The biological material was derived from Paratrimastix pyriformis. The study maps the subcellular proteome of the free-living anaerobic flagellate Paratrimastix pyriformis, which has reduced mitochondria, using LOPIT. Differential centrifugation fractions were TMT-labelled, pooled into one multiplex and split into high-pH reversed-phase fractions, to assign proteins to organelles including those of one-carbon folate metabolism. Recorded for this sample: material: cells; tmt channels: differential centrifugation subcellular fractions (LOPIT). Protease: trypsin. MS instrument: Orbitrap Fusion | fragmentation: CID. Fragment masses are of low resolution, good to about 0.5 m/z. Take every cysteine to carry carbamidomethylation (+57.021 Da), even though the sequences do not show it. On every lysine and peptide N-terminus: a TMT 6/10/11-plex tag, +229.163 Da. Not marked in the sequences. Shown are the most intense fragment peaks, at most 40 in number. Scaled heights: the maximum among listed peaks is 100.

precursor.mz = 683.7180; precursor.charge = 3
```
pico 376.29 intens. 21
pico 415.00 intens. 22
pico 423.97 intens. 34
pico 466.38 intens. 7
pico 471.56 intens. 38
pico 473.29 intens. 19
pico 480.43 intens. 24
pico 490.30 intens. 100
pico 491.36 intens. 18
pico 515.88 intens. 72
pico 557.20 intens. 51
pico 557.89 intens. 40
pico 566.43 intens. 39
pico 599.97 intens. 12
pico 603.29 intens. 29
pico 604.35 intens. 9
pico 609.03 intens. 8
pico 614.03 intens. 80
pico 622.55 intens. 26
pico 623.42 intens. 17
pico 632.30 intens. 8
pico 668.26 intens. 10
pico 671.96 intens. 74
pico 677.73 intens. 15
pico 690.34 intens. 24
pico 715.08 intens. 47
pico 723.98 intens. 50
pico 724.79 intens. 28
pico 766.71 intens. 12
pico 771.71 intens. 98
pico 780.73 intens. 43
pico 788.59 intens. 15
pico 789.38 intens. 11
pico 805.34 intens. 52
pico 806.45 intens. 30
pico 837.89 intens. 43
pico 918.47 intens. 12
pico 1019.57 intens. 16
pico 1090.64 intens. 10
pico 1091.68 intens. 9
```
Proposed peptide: TYQHSIATLDSLNK (confidence 99%)
Mods: only the fixed ones; Elemental formula: C85[13C]8H151N21[15N]2O28; Monoisotopic mass: 2048.1308 Da; Precursor error: +0.7 ppm; Intensity explained: 59%; Bond coverage: 9 of 13; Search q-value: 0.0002; Observed mass: 2048.132 Da; Order not fixed by the main ion series: T1-S5
Fragment annotation:
376.29  y1
490.30  y2
603.29  y3
690.34  y4
805.34  y5
918.47  y6
1019.57  y7
1090.64  y8
423.97  b5(2+)
480.43  b6(2+)
515.88  b7(2+)
566.43  b8(2+)
723.98  b11(2+)
780.73  b12(2+)
837.89  b13(2+)
473.29  y2-NH3
614.03  b9-H2O(2+)
466.38  a2
677.73  precursor-H2O(3+)
491.36  y2 M+1
604.35  y3 M+1
806.45  y5 M+1